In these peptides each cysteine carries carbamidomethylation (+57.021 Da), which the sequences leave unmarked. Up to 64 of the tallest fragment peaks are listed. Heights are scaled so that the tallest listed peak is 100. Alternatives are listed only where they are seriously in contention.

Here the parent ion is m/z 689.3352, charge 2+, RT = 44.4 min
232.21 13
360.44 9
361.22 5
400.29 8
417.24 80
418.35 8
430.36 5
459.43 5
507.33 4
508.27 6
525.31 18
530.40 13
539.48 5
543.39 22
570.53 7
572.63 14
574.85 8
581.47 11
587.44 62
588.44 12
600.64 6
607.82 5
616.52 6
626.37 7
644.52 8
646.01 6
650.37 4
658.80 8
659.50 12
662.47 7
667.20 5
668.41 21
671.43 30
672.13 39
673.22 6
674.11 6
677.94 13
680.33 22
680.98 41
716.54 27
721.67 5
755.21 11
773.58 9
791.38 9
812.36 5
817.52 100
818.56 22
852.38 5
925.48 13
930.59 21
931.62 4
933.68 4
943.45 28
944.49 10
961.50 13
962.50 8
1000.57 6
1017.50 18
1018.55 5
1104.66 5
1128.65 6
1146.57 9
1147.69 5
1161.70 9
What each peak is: y2+ +GR = 232.21 | y3+ +Q = 360.44 | y4+ +G = 417.24 | y5+ +I = 530.40 | y6+ +G = 587.44 | y7+ +E = 716.54 | y8+ +T = 817.52 | y9+ +I = 930.59 | y10+ +S = 1017.50 | y11+ +S = 1104.66 | y12+ +G = 1161.70 | y12++ = 581.47 | y13++ +E = 646.01 | b4+ = 361.22 | b7+ +SIT = 662.47 | b8+ +E = 791.38 | b10+ +GI = 961.50 | b11+ +G = 1018.55 | b12+ +Q = 1146.57 | b5-H2O+ = 430.36 | b6-H2O+ = 543.39 | b10-H2O+ = 943.45 | b12-H2O+ = 1128.65 | p-H2O++ = 680.33 | y4+ isotope = 418.35 | y6+ isotope = 588.44 | y8+ isotope = 818.56 | y9+ isotope = 931.62 | b10-H2O+ isotope = 944.49 | b10+ isotope = 962.50 | b12+ isotope = 1147.69
Leading candidate: SEGSSITEGIGQGR
Confidence: 99%
Modified residues: none
Elemental formula: C54H92N18O24
Calculated monoisotopic mass: 1376.6532 Da
Explained intensity: 62%
Cleavages seen: 12 of 13
Measured neutral mass: 1376.656 Da
Order not fixed by the main ion series: G13-R14

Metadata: Recorded for this sample: material: root nodule bacteroids. The protein sample was treated with trypsin for digestion. Tandem mass spectra were obtained on LTQ Orbitrap by means of CID fragmentation. Fragment masses are of low resolution, good to about 0.5 m/z.